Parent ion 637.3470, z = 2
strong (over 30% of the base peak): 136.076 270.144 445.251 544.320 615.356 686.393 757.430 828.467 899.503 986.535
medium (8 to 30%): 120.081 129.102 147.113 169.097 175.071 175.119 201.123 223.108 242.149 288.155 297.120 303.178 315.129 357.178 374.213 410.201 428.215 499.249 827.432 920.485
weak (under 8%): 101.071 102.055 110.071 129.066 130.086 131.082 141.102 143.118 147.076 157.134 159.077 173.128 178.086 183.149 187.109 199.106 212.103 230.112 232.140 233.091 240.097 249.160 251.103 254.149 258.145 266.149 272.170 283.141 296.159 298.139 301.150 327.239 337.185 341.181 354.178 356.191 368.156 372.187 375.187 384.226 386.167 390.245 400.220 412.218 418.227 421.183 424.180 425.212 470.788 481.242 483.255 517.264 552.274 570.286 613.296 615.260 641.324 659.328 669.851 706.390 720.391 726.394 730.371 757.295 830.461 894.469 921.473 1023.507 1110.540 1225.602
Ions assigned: 175.12 [y1 +R] | 232.14 [y2 +G] | 303.18 [y3 +A] | 374.21 [y4 +A] | 445.25 [y5 +A] | 544.32 [y6 +V] | 615.36 [y7 +A] | 686.39 [y8 +A] | 757.43 [y9 +A] | 828.47 [y10 +A] | 899.50 [y11 +A] | 986.54 [y12 +S] | 175.07 [b2 +SS] | 288.16 [b3 +I] | 375.19 [b4 +S] | 517.26 [b6 +AA] | 659.33 [b8 +AA] | 730.37 [b9 +A] | 270.14 [b3-18] | 357.18 [b4-18] | 428.22 [b5-18] | 499.25 [b6-18] | 570.29 [b7-18] | 641.32 [b8-18] | 147.08 [a2] | 101.07 [int. AG-28] | 129.07 [int. AG] | 131.08 [int. SA-28] | 159.08 [int. SA] | 173.13 [int. SI-28] | 201.12 [int. SI] | 212.10 [int. SAA-18] | 230.11 [int. SAA] | 242.15 [int. AAV] | 301.15 [int. SAAA]
Rank 1: SSISAAAAAVAAAGR
Assignment confidence: secure, 99%
Modifications: none; Molecular formula: C52H92N18O19; Monoisotopic mass: 1272.6786 Da; Precursor mass error: +0.7 ppm; Intensity explained: 65%; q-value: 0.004

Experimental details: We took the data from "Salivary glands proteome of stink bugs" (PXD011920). Experimental condition: material: salivary glands (mature females); extract: soluble protein, trypsin digest. Proteolysis was carried out with trypsin. Spectrometer: Q Exactive Plus.